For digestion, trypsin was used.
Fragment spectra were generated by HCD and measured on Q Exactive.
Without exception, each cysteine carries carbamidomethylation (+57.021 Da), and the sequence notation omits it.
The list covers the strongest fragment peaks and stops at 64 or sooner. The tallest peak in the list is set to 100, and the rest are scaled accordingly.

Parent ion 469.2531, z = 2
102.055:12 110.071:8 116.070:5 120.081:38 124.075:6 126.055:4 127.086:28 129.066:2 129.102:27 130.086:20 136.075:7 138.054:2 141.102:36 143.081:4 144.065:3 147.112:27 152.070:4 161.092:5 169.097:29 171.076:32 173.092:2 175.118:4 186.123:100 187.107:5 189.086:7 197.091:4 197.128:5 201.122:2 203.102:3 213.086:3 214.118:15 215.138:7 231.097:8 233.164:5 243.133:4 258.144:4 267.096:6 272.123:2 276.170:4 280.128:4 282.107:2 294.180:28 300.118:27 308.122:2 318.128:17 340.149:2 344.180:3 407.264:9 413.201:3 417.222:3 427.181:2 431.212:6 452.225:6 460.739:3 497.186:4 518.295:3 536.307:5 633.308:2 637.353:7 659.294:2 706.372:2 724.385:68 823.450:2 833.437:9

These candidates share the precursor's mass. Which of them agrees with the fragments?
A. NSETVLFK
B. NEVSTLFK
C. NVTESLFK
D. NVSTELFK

D, sequence NVSTELFK.

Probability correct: 99%
Explained peaks:
* 147.11 = y(1)
* 294.18 = y(2)
* 407.26 = y(3)
* 536.31 = y(4)
* 637.35 = y(5)
* 724.39 = y(6)
* 823.45 = y(7)
* 214.12 = b(2)
* 129.10 = y(1)-H2O
* 130.09 = y(1)-NH3
* 276.17 = y(2)-H2O
* 518.30 = y(4)-H2O
* 706.37 = y(6)-H2O
* 197.09 = b(2)-NH3
* 186.12 = a(2)
* 460.74 = precursor-NH3²⁺
* 161.09 = internal ST-CO
* 169.10 = internal VS-H2O
* 171.08 = internal ST-H2O
* 187.11 = internal VS
* 189.09 = internal ST
* 203.10 = internal TE-CO
* 213.09 = internal TE-H2O
* 215.14 = internal EL-CO
* 231.10 = internal TE
* 243.13 = internal EL
* 300.12 = internal STE-H2O
* 318.13 = internal STE
* 344.18 = internal TEL
* 431.21 = internal STEL
* 102.06 = E immonium
* 120.08 = F immonium